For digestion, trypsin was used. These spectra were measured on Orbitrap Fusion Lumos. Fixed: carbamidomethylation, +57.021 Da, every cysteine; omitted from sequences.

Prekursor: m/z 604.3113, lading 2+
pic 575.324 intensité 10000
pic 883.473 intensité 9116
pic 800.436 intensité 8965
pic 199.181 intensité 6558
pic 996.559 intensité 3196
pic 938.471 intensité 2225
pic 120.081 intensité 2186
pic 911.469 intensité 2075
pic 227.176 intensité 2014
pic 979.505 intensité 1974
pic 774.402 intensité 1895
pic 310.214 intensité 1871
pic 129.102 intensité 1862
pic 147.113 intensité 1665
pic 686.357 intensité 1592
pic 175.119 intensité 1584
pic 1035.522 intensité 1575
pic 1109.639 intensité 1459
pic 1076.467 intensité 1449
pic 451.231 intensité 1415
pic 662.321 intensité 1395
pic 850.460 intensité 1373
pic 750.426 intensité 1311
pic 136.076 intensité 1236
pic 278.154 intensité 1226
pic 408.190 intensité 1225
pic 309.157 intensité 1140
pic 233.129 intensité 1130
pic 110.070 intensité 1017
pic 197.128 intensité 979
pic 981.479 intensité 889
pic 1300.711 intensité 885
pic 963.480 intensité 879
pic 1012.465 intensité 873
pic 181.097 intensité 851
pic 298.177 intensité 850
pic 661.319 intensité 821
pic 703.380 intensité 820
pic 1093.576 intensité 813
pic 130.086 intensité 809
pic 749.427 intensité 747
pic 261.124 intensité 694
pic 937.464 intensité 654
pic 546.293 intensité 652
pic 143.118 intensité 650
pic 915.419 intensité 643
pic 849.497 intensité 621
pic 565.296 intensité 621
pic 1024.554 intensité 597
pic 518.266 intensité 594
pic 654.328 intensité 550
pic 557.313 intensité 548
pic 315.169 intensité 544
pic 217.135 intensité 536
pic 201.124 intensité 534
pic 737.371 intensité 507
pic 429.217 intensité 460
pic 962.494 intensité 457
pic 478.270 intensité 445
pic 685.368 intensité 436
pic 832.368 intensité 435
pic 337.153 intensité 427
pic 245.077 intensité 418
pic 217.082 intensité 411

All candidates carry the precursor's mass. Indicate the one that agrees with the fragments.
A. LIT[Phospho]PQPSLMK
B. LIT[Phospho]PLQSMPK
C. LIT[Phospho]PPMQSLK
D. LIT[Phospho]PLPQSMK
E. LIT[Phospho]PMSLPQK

A

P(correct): 99%
Annotated peaks: y1-H2O = 129.102, y1-NH3 = 130.086, y1 = 147.113, a2 = 199.181, internal SL = 201.124, b2 = 227.176, y2-NH3 = 261.124, y2 = 278.154, internal PSL = 298.177, b3-H3PO4 = 310.214, b3 = 408.190, internal PSLM = 429.217, y4 = 478.270, y5-H2O = 557.313, y5 = 575.324, internal PQPSLM = 654.328, y6-H2O = 685.368, y6-NH3 = 686.357, y6 = 703.380, y7 = 800.436, y8-H3PO4 = 883.473, y9-H3PO4 = 996.559